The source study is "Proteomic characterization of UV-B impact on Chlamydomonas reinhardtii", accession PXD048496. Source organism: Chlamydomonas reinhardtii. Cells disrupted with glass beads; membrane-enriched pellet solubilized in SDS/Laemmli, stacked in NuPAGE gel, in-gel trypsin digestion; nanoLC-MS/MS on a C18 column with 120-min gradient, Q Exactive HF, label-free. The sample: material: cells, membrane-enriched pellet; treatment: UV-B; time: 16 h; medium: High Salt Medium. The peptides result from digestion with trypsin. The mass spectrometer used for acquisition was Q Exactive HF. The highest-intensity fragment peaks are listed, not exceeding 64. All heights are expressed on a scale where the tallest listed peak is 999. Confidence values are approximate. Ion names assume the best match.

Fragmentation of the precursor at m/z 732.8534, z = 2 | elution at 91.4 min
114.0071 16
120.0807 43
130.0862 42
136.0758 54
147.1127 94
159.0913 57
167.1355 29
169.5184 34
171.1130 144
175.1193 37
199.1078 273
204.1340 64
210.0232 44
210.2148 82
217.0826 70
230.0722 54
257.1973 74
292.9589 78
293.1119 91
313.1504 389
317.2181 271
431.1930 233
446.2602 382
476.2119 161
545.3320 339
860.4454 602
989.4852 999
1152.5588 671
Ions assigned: y1 +K (147.11); y3 +GL (317.22); y4 +E (446.26); y5 +V (545.33); y7 +EW (860.45); y8 +E (989.49); y9 +Y (1152.56); b2 +(+27.99)-GL (199.11); b3 +N (313.15); b4 +Y (476.21); y1-NH3 (130.09); a2 (171.11); YE internal (293.11); imm. Y (136.08); imm. W (159.09)
Sequence: (+27.99)-GLNYEEWVEGLK
Probability: 0.85
Also possible: none close
PTMs: formylation on the N-terminus | Molecular formula: C67H97N15O22 | Error: -0.7 ppm | Share of listed intensity explained: 84% | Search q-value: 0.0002 | Neutral mass: 1463.692 Da | Residues the ladder does not order: G1-L2, E6-W7, G10-L11